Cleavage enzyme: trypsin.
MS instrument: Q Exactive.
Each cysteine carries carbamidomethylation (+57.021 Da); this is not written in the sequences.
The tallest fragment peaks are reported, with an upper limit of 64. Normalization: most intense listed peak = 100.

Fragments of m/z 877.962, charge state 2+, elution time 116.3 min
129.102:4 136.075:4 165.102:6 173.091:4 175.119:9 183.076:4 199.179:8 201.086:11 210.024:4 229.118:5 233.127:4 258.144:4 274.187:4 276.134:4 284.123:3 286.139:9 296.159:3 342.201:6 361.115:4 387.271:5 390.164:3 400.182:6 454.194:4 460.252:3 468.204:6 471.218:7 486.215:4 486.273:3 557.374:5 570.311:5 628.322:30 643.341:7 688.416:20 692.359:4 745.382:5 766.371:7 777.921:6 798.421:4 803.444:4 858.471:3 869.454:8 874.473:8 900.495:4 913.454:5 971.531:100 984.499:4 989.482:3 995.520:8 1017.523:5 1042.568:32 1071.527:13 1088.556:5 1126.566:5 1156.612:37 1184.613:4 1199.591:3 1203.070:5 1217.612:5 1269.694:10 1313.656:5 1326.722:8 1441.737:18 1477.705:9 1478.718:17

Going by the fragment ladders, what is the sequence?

Precursor m/z 877.962 at 2+ works out to 1753.909 Da neutral mass.

y series (read from the C-terminus; start 19.018, water plus a proton):
y1 175.119: +156.101 = R
y2 274.187: +99.068 = V
y3 387.271: +113.084 = L/I
y5 557.374: +170.103 = a gap that could be A + V, or G + L/I
y6 688.416: +131.042 = M
y7 803.444: +115.028 = D
y8 874.473: +71.029 = A
y9 971.531: +97.058 = P
y10 1042.568: +71.037 = A
y11 1156.612: +114.044 = N
y12 1269.694: +113.082 = L/I
y13 1326.722: +57.028 = G
y14 1441.737: +115.015 = maybe D
From: last y ion; to: whole peptide (MH+); difference: 313.18 = residues not identified by this step

b ladder (N-terminus first), start = proton (1.007):
b2 201.086: +200.079 = a gap that could be A + E
b? 486.215: +285.129 = a gap that could be E + R, or V + W

Between the cleavages of b 201.086 and y 1441.737, by the precursor mass: 113.10 = L/I

Putting the steps together: (200.079 Da)L(115.015 Da)GLNAPADM(170.103 Da)LVR. This is not a full sequence. Mass does not tell L from I, so L stands for either.

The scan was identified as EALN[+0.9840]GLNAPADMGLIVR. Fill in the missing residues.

200.079: EA, 200.080 by calculation
115.015: N[+0.9840], 115.027 by calculation
170.103: GL, 170.106 by calculation
Whole peptide: calculated 1753.903 Da, measured 1753.909.

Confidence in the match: firm
Labelled peaks: y1 at 175.12; y2 at 274.19; y3 at 387.27; y5 at 557.37; y6 at 688.42; y7 at 803.44; y8 at 874.47; y9 at 971.53; y9 2+ at 486.27; y10 at 1042.57; y11 at 1156.61; y12 at 1269.69; y13 at 1326.72; y14 at 1441.74; y15 2+ at 777.92; b2 at 201.09; b5 at 486.22; b2-H2O at 183.08; b3-H2O at 296.16; b5-H2O at 468.20; b8-H2O at 766.37; a2 at 173.09; int. LN[+0.9840] at 229.12; int. PAD at 284.12; int. LN[+0.9840]G at 286.14; int. N[+0.9840]GLN at 400.18